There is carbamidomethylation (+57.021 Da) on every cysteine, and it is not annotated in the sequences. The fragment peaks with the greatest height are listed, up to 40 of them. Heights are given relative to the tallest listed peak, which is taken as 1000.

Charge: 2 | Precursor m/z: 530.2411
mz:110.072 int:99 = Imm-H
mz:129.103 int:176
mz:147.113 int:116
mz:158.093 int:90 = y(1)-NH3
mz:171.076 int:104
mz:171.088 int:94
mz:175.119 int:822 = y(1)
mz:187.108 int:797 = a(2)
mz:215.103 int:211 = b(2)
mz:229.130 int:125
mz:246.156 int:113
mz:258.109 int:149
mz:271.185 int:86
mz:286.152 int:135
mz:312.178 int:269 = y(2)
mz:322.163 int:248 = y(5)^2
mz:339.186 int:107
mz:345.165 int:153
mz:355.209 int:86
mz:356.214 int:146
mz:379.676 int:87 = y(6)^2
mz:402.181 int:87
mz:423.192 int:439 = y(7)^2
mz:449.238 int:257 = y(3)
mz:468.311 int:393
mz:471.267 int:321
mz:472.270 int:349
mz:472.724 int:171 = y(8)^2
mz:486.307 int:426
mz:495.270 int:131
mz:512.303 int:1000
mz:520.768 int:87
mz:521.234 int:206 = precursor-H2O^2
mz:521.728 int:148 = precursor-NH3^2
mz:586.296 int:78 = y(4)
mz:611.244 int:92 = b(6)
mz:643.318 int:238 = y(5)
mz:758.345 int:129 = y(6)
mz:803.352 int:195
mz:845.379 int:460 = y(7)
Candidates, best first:
1. DVSDGHHHR: 0.99
Mods: none; Protein: Sarcoplasmic reticulum histidine-rich calcium-binding protein (HRC, P23327); Residues: 283-291; Species: Homo sapiens; Measured neutral mass: 1058.468 Da; Peptide ends: one end was not made by the enzyme

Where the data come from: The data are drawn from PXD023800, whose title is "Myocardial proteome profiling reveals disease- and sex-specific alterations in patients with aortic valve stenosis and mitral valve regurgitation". organism=Homo sapiens. Left ventricular myocardial biopsies from patients with aortic valve stenosis, mitral valve regurgitation and healthy donor hearts were profiled by label-free proteomics to find disease- and sex-specific protein changes. Individual samples were measured on an Orbitrap Fusion, and a pooled reference peptide mix from all groups was measured on a Q Exactive HF-X. Digested with trypsin. Fragmentation | HCD.